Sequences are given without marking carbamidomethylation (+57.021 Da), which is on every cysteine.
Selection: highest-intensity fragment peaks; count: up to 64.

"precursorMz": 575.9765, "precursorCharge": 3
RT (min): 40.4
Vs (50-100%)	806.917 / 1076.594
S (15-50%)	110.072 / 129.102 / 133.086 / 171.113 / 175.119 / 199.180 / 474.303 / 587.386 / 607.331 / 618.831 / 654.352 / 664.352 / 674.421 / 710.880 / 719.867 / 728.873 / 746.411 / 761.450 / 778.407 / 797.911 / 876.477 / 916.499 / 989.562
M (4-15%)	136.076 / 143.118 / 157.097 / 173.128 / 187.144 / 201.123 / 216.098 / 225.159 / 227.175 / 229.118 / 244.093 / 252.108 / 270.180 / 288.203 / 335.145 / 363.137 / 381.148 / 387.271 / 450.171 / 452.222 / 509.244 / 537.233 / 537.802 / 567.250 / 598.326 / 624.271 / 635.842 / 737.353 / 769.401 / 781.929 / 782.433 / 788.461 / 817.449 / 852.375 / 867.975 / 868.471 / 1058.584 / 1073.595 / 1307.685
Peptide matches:
1) IGVEGGHSLDSSLSVLR (confidence 99%)
Modifications: none | Calculated monoisotopic mass: 1724.9057 Da | Mass error: +1.1 ppm | Cleavages seen: 16 of 16 | Observed mass: 1724.908 Da | Order not shown by the fragments: none
Assignments: y1 +R = 175.119, y2 +L = 288.203, y3 +V = 387.271, y4 +S = 474.303, y5 +L = 587.386, y6 +S = 674.421, y7 +S = 761.450, y8 +D = 876.477, y9 +L = 989.562, y10 +S = 1076.594, y11++ +H = 607.331, y12++ +G = 635.842, y13++ +G = 664.352, y14++ +E = 728.873, y15++ +V = 778.407, y16++ +G = 806.917, b2 +IG = 171.113, b3 +V = 270.180, b8 = 737.353, b15++ = 719.867, y10-H2O = 1058.584, y11-H2O++ = 598.326, y15-H2O++ = 769.401, y16-H2O++ = 797.911, a2 = 143.118, internal GV-CO = 129.102, internal GV = 157.097, internal SL-CO = 173.128, internal SL = 201.123, internal VE = 229.118, internal EGG = 244.093, internal GGH = 252.108, immonium H = 110.072

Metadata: Material from Homo sapiens was analysed. Fragmentation technique: HCD.